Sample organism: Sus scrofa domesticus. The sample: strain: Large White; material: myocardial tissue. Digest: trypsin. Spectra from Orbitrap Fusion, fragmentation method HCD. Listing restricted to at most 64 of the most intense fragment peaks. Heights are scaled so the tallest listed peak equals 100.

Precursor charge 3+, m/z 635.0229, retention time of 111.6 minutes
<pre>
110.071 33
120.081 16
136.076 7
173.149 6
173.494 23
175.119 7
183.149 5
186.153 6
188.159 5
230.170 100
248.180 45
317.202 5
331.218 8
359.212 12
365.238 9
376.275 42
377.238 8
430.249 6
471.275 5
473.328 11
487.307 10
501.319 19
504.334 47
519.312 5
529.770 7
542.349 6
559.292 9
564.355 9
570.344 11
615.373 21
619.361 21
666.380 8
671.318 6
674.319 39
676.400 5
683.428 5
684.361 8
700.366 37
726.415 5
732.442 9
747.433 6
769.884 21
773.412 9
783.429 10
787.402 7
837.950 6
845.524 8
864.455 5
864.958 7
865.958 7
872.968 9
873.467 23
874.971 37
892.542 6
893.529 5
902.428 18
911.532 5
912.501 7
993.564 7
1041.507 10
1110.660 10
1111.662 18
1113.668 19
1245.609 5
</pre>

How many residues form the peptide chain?
Length: 12 residues.

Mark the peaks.
376.275 = y1; 504.334 = y2; 619.361 = y3; 732.442 = y4; 845.524 = y5; 501.319 = y6²⁺; 615.373 = y8²⁺; 359.212 = b1; 430.249 = b2; 559.292 = b3; 674.319 = b4; 787.402 = b5; 902.428 = b6; 529.770 = b7²⁺; 700.366 = b10²⁺; 487.307 = y2-NH3; 1041.507 = b7-NH3; 331.218 = a1; 230.170 = tag ion

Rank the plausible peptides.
{"[+229.1629]-EAEDLDRLIDQK[+229.1629]": "99%"}
Another precursor seems to contribute: [+229.1629]-SPGVIDNPLVMHQLR (3+), giving 175.119 = y1; 471.275 = b3; 570.344 = b4; 683.428 = b5; 684.361 = y5; 783.429 = y6; 912.501 = b7; 993.564 = y8